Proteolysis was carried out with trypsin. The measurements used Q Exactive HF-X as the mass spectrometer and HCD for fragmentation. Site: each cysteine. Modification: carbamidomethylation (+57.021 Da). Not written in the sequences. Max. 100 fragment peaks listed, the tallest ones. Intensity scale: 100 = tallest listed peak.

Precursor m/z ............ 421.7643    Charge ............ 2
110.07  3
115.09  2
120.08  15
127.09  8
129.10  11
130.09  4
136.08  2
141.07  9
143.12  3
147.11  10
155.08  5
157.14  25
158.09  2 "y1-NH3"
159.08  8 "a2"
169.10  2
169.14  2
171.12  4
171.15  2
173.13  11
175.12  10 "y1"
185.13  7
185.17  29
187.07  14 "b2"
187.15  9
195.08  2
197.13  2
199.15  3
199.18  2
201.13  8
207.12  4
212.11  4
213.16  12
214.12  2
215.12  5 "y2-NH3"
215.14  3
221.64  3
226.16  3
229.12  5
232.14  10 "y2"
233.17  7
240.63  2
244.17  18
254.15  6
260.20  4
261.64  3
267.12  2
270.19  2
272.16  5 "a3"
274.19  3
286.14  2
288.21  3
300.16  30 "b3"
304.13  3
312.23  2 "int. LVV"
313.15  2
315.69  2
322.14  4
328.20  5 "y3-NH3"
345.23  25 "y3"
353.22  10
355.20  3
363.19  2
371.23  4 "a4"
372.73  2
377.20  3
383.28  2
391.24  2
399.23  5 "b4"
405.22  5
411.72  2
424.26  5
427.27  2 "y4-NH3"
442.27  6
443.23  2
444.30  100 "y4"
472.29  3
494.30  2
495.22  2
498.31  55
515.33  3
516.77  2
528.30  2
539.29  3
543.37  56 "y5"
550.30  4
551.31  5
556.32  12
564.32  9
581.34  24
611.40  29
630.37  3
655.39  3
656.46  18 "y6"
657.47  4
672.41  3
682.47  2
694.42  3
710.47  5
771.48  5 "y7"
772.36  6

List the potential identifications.
ADLVVIGR (99%)

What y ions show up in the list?
y1, y2, y3, y4, y5, y6 and y7.

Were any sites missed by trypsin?
No, none.